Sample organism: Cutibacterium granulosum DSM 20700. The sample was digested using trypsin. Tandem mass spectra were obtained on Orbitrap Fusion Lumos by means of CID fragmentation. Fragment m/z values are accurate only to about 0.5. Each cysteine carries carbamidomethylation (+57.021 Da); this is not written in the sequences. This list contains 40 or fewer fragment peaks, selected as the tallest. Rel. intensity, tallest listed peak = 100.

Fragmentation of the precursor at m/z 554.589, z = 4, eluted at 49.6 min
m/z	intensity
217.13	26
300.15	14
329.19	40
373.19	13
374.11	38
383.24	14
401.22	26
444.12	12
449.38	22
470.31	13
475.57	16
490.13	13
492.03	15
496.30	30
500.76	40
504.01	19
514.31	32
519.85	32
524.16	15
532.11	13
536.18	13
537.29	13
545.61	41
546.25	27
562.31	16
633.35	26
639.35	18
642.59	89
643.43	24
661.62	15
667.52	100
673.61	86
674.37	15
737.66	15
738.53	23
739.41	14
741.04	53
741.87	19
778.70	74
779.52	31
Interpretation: TDTTIKPLPEILRPLVRPR [0.99]
Mods: none; Theoretical neutral mass: 2214.3212 Da; Explained intensity: 37%; Bond coverage: 7 of 18; From protein: Delta-aminolevulinic acid dehydratase (H641_05335, U1FCG5); Residues: 2-20; Organism: Cutibacterium granulosum; Observed mass: 2214.327 Da; Order taken from the database: T1-D2, T3-I5, P7-L8, P9-E10, L12-R13, P14-R19
Assigned peaks: b2 = 217.13, b3-H2O = 300.15, y9^3+ = 374.11, b4-H2O = 401.22, y8^2+ = 504.01, b5 = 532.11, y14^3+ = 562.31, y17^3+ = 667.52, y11^2+ = 673.61, y6 = 737.66, y13^2+ = 778.70